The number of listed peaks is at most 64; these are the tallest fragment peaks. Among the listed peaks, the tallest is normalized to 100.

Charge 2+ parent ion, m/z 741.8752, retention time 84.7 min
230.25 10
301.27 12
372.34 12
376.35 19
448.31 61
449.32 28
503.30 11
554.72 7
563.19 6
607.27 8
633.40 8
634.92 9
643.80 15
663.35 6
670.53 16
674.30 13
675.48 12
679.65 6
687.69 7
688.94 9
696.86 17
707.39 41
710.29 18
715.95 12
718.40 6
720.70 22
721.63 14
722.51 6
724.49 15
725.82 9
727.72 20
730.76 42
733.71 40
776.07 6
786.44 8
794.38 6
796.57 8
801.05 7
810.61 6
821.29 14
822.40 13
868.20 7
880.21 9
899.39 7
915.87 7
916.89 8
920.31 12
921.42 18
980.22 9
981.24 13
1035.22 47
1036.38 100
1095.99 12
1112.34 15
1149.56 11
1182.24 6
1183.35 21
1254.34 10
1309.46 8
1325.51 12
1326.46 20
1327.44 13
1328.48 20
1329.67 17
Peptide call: [TMT6plex]-AAMGNFVDLC[Carbamidomethyl]R 99%
PTMs: a TMT 6/10/11-plex tag on the N-terminus and carbamidomethylation on C10; Elemental formula: C60[13C]4H104N17[15N]O18S2; Calculated mass: 1481.7322 Da; Mass error: +2.5 ppm; Matched intensity: 24%; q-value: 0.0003; Taxon: Homo sapiens; Observed mass: 1481.736 Da; Order not shown by the fragments: G4-N5, L9-R11
Peak assignments: 448.31: y3; 563.19: y4; 980.22: y8; 301.27: b1; 372.34: b2; 503.30: b3; 674.30: b5; 821.29: b6; 920.31: b7; 1035.22: b8; 733.71: prec-NH3++

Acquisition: The specimen is from Homo sapiens. Experimental condition: run type: fraction series; material: hiPSC-derived pancreatic endocrine cells and adult pancreatic islets (mixed in TMT pool); extract: basic pH reversed-phase peptide fraction. Digestion was done with trypsin. Which instrument and fragmentation? Orbitrap Fusion and CID. Fragments were measured at unit resolution, so match them within 0.5 m/z.